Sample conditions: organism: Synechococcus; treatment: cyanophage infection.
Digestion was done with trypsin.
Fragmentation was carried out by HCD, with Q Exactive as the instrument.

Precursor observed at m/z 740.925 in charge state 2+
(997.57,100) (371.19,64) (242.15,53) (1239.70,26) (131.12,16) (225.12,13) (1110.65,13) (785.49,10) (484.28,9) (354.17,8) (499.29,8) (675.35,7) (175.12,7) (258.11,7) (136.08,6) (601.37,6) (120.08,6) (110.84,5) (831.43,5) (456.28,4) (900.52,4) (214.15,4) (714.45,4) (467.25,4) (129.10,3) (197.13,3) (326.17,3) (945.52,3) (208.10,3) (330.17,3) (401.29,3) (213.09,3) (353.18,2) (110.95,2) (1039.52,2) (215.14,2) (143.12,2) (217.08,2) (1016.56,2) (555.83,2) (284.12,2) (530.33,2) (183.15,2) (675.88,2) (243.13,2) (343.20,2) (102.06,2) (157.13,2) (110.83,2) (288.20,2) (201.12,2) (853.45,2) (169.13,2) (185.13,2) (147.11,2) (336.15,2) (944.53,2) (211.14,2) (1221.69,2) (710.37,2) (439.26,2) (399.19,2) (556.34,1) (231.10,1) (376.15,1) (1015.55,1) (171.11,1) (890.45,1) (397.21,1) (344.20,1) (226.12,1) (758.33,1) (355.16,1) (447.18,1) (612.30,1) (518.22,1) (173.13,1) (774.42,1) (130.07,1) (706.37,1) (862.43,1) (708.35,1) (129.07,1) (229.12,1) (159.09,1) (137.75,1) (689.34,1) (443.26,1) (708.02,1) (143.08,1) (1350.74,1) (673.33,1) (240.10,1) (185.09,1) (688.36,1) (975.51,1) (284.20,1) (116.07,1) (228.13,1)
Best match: LQELPDALAELLR
Probability correct: 0.99
Modifications: none; Monoisotopic mass: 1479.8297 Da; Matched intensity: 75%; Bond coverage: 11 of 12; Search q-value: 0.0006
Peak labels:
imm(E) 102.06
internal-AL-CO 157.13
y1 175.12
internal-LP-CO 183.15
internal-PD-CO 185.09
internal-AL 185.13
internal-LP 211.14
internal-PD 213.09
a2 214.15
internal-EL-CO 215.14
b2-NH3 225.12
internal-QE-H2O 240.10
b2 242.15
internal-EL 243.13
internal-QE 258.11
internal-PDA 284.12
y2 288.20
internal-LPD 326.17
a3 343.20
b3-H2O 353.18
b3-NH3 354.17
b3 371.19
internal-LPDA 397.21
y3 401.29
a4 456.28
b4-NH3 467.25
b4 484.28
y9 2+ 499.29
y4 530.33
y10 2+ 555.83
y5 601.37
y6 714.45
y7 785.49
y8 900.52
y9 997.57
y10 1110.65
y11-H2O 1221.69
y11 1239.70
y12-NH3 1350.74